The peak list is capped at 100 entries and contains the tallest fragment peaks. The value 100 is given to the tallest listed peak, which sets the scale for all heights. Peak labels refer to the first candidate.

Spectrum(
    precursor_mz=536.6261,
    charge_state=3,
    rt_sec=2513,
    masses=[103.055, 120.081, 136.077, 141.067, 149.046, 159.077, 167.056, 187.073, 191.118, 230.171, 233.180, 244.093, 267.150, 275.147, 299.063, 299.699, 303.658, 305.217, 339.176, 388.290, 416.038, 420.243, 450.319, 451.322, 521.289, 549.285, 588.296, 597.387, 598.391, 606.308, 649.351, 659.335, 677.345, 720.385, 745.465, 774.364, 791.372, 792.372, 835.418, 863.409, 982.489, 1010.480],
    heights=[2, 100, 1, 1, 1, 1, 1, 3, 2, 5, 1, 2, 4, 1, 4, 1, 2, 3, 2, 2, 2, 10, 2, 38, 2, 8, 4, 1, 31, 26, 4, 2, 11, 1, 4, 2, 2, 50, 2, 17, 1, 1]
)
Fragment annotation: 451.322: y1, 598.391: y2, 299.699: y2^2, 420.243: b1, 549.285: b2, 606.308: b3, 1010.480: b6, 588.296: b3-H2O, 521.289: a2, 982.489: a6, 159.077: int. EG-CO, 187.073: int. EG, 120.081: immonium F, 305.217: whole tag
Best match: (+304.21)-DEGEFQFK(+304.21) (possible, 45%) or (+304.21)-DEGEFFQK(+304.21) (unlikely, 30%)
Measured neutral mass: 1606.856 Da

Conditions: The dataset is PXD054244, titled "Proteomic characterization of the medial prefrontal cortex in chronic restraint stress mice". The analysed material came from Mus musculus. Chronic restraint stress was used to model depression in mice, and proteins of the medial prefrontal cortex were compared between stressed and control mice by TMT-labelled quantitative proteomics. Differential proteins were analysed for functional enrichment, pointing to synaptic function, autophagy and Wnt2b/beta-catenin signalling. Conditions of this sample: material: medial prefrontal cortex. The enzyme used for digestion was trypsin. Acquisition instrument: Orbitrap Fusion Lumos.